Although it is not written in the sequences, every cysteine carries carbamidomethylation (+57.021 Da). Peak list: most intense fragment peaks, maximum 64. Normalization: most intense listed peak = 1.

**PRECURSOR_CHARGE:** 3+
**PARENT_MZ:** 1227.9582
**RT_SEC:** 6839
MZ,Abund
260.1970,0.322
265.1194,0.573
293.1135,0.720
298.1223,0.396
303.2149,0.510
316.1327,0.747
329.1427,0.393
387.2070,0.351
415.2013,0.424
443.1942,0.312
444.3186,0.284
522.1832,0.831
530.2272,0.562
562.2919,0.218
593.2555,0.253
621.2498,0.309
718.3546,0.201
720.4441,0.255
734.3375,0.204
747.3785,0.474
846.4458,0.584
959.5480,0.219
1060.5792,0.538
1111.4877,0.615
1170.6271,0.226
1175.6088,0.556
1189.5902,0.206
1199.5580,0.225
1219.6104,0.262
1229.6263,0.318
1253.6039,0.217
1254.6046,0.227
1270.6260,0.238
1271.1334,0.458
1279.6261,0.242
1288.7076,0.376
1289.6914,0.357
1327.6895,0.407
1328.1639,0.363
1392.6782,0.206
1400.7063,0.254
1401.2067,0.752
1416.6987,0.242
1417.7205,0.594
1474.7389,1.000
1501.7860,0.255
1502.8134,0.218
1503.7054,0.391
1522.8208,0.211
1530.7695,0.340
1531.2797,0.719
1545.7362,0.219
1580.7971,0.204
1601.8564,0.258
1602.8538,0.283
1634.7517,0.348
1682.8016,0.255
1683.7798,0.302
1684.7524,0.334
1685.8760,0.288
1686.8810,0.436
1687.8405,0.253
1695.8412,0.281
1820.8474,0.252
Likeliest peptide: SQIQEYVEYHGGAGVQHIAINTEDIITAIENLR
Confidence in the match: 60%
Other candidates: something else (prob. 40%)
Precursor neutral mass: 3680.853 Da
Ions assigned: y13 (1501.7860), y15 (1685.8760), y26++ (1417.7205), b22-H2O++ (1189.5902), b23-NH3++ (1254.6046), y15 isotope (1686.8810)

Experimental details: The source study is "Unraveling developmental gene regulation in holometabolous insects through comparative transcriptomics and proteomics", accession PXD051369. The sample under study is from Bombyx mori. Sample details: material: whole animal; time: pupa, day 3 post-pupation; stage: pupa. Peptides were produced with trypsin as the protease. MS2 spectra: HCD, acquired on Orbitrap Exploris 480.